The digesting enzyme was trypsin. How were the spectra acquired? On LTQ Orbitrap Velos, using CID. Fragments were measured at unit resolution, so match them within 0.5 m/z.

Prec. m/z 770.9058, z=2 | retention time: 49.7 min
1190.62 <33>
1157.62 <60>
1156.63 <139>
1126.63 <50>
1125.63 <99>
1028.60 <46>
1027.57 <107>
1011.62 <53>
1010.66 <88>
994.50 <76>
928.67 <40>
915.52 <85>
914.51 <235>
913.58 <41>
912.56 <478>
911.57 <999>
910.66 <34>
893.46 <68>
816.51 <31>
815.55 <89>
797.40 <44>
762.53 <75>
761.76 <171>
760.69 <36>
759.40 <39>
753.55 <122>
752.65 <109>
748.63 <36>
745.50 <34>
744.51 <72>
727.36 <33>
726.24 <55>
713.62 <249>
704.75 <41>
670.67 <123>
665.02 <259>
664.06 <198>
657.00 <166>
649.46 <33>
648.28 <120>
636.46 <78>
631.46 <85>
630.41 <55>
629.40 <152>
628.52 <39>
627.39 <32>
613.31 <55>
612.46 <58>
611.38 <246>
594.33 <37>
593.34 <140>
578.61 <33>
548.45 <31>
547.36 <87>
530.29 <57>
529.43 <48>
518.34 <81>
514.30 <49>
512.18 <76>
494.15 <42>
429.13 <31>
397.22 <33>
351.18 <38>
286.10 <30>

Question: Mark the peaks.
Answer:
ion	m/z
b3	286.10
y3	351.18
b5	514.30
y5-H2O	529.43
y5-NH3	530.29
y5	547.36
y5 iso1	548.45
b6	627.39
y11++	628.52
y6-NH3	631.46
y6	648.28
y6 iso1	649.46
y12++	657.00
y13++	713.62
y7-H2O	759.40
parent-H2O++	761.76
b8	893.46
y8	914.51
y8 iso1	915.52
b9	994.50
y9-NH3	1010.66
y9-NH3 iso1	1011.62
y9	1027.57
y9 iso1	1028.60
y10	1156.63
y10 iso1	1157.62
b11	1190.62

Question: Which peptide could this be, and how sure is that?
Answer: DLGVELHETPVGFK (near certain)

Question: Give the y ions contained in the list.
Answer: y3, y5, y6, y8, y9, y10, y11, y12 and y13.